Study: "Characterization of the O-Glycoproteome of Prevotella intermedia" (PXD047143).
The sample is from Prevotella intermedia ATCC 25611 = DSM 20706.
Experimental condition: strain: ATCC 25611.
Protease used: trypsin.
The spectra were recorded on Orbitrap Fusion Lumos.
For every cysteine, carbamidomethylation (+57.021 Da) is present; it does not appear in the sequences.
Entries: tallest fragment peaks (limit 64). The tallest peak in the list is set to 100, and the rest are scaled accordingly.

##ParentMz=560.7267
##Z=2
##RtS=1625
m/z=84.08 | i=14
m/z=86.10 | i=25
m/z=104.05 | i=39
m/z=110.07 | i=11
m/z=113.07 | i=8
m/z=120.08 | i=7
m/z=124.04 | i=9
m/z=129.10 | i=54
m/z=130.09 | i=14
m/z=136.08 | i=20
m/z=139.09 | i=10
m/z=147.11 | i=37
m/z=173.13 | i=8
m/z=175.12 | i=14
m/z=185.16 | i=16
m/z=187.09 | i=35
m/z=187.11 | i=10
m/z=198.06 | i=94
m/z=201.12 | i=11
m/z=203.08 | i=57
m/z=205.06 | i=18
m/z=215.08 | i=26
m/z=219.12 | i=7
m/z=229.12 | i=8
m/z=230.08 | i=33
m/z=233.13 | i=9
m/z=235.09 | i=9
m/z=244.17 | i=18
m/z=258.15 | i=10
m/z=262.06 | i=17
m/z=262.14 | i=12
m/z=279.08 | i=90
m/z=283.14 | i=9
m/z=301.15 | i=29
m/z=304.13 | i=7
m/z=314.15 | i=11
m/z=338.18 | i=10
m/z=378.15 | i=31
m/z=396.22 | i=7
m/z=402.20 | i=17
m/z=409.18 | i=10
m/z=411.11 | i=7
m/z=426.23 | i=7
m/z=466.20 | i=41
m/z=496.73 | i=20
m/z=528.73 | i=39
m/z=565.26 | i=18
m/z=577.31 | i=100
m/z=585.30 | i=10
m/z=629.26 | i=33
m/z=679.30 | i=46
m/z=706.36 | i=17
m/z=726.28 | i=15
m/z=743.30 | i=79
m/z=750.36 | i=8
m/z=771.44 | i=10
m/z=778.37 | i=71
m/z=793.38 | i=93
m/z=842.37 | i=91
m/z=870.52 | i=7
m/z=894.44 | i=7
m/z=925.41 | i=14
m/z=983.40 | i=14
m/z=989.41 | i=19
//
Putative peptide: MM[Oxidation]VNYGM[Oxidation]DK, probability 95%
Calculated monoisotopic mass: 1119.4399 Da; Error: -0.9 ppm; Matched intensity: 51%; Cleavages seen: 8 of 8; Observed mass: 1119.439 Da; Stretches of unproven order: none
Ions assigned: y7 at 842.37, b2 at 279.08, y6 at 743.30, y7-CH4SO at 778.37, y1-H2O at 129.10, y6-CH4SO at 679.30, y4 at 466.20, Imm-M at 104.05, precursor-CH4SO++ at 528.73, y1 at 147.11, y5 at 629.26, b3 at 378.15, b2-CH4SO at 215.08, Imm-Y at 136.08, y8 at 989.41, y5-CH4SO at 565.26, y4-CH4SO at 402.20, y6-NH3 at 726.28, Imm-K-NH3 at 84.08, y8-CH4SO at 925.41, y1-NH3 at 130.09, y2 at 262.14, b3-CH4SO at 314.15, y3 at 409.18